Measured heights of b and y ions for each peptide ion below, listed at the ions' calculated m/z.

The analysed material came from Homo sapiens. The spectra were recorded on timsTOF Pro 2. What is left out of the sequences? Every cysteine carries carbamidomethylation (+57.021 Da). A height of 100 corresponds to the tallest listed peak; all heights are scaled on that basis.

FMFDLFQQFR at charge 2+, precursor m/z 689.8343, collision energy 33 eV
725.373 / 100 (y5)
279.116 / 81 (b2)
1100.552 / 56 (y8)
450.246 / 51 (y3)
578.305 / 48 (y4)
953.484 / 47 (y7)
838.457 / 43 (y6)
929.423 / 42 (b7)
541.212 / 41 (b4)
1231.593 / 37 (y9)
801.364 / 36 (b6)
322.187 / 36 (y2)
1057.481 / 27 (b8)
654.296 / 14 (b5)

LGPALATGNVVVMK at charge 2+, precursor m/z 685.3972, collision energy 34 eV
339.203 / 100 (b4)
1256.703 / 67 (y13)
452.287 / 64 (b5)
847.471 / 64 (y8)
746.423 / 62 (y7)
1092.641 / 59 (b12)
624.372 / 50 (b7)
918.508 / 45 (y9)
476.290 / 43 (y4)
894.504 / 43 (b10)
523.324 / 43 (b6)
278.153 / 39 (y2)
268.166 / 32 (b3)
1199.682 / 25 (y12)
377.222 / 24 (y3)
689.401 / 23 (y6)
1031.592 / 22 (y10)
1102.629 / 11 (y11)

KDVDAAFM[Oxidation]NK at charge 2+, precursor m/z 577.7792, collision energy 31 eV
894.403 / 100 (b8)
1026.456 / 91 (y9)
555.260 / 64 (y4)
529.262 / 61 (b5)
343.198 / 54 (b3)
911.429 / 49 (y8)
408.191 / 44 (y3)
458.225 / 41 (b4)
812.361 / 40 (y7)
697.334 / 33 (y6)
626.297 / 30 (y5)
600.299 / 24 (b6)

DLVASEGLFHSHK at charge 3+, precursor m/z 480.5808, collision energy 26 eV
521.259 / 100 (y9^2+)
655.331 / 69 (y5)
477.743 / 49 (y8^2+)
556.778 / 46 (y10^2+)
508.263 / 42 (y4)
768.415 / 41 (y6)
606.312 / 39 (y11^2+)
371.204 / 37 (y3)
647.315 / 32 (b12^2+)
1112.548 / 18 (y10)
825.437 / 16 (y7)
1041.511 / 13 (y9)
954.479 / 7 (y8)

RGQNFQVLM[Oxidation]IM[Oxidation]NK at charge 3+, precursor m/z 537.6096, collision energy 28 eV
366.183 / 100 (b6^2+)
880.463 / 56 (y7)
302.154 / 54 (b5^2+)
603.300 / 54 (b5)
521.275 / 51 (y4)
261.156 / 49 (y2)
456.231 / 48 (b4)
578.299 / 40 (y9^2+)
731.358 / 40 (b6)
781.395 / 27 (y6)
342.188 / 26 (b3)
943.511 / 21 (b8)
668.311 / 19 (y5)
1008.522 / 18 (y8)
830.427 / 7 (b7)

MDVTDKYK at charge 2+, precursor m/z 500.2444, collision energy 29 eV
753.414 / 100 (y6)
654.346 / 68 (y5)
553.298 / 61 (y4)
868.441 / 46 (y7)
247.075 / 40 (b2)
447.191 / 36 (b4)
310.176 / 34 (y2)
853.376 / 25 (b7)
690.313 / 22 (b6)
346.143 / 22 (b3)

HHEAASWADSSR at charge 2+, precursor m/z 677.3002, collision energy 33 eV
275.125 / 100 (b2)
349.183 / 58 (y3)
404.168 / 51 (b3)
1079.475 / 39 (y10)
819.353 / 34 (b7)
546.242 / 33 (b5)
535.247 / 30 (y5)
721.326 / 28 (y6)
464.210 / 27 (y4)
475.205 / 23 (b4)
950.433 / 20 (y9)
879.396 / 17 (y8)
808.358 / 13 (y7)
1216.534 / 13 (y11)
1005.417 / 11 (b9)
890.390 / 5 (b8)

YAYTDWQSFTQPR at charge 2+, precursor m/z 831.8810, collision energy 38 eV
235.108 / 100 (b2)
614.246 / 81 (b5)
735.378 / 75 (y6)
499.219 / 67 (b4)
400.230 / 63 (y3)
648.346 / 63 (y5)
501.278 / 60 (y4)
863.437 / 56 (y7)
1049.516 / 51 (y8)
398.171 / 49 (b3)
272.172 / 46 (y2)
1164.543 / 45 (y9)
1265.591 / 43 (y10)
1015.416 / 37 (b8)
1162.484 / 33 (b9)
1263.532 / 33 (b10)
928.384 / 25 (b7)
1428.654 / 25 (y11)
1391.590 / 11 (b11)

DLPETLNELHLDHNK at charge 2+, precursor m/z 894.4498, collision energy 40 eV
398.215 / 100 (y3)
763.385 / 69 (y6)
1333.686 / 60 (y11)
556.261 / 52 (b5)
1162.574 / 51 (b10)
1005.511 / 46 (y8)
1025.515 / 46 (b9)
876.469 / 39 (y7)
626.326 / 31 (y5)
1232.638 / 22 (y10)
1119.554 / 13 (y9)
912.431 / 11 (b8)

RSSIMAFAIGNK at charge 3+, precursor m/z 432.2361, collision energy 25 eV
646.334 / 100 (b6)
575.297 / 47 (b5)
444.257 / 46 (b4)
502.298 / 44 (y5)
720.404 / 41 (y7)
793.403 / 40 (b7)
649.367 / 31 (y6)
851.444 / 29 (y8)
489.265 / 22 (b9^2+)
261.156 / 20 (y2)
431.261 / 19 (y4)
864.440 / 18 (b8)
331.172 / 15 (b3)
318.177 / 5 (y3)

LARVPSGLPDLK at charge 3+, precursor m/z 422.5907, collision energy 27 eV
681.404 / 100 (b7)
440.298 / 33 (b4)
472.277 / 30 (y4)
576.840 / 25 (y11^2+)
341.230 / 19 (b3)
260.197 / 18 (y2)
413.737 / 14 (y8^2+)
794.488 / 13 (b8)
375.224 / 11 (y3)
729.414 / 10 (y7)
1006.568 / 10 (b10)
503.788 / 9 (b10^2+)
541.322 / 8 (y10^2+)
624.383 / 8 (b6)
642.382 / 7 (y6)
585.361 / 6 (y5)
826.467 / 3 (y8)

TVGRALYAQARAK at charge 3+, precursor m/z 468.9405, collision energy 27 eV
602.849 / 100 (y11^2+)
573.347 / 73 (y5)
652.383 / 71 (y12^2+)
322.696 / 59 (y6^2+)
445.288 / 53 (y4)
644.384 / 46 (y6)
374.251 / 39 (y3)
807.447 / 38 (y7)
574.338 / 35 (y10^2+)
629.854 / 30 (b12^2+)
594.336 / 29 (b11^2+)
832.468 / 28 (b8)
761.430 / 28 (b7)
485.283 / 27 (b5)
598.367 / 26 (b6)
1031.563 / 21 (b10)
920.531 / 20 (y8)
991.568 / 14 (y9)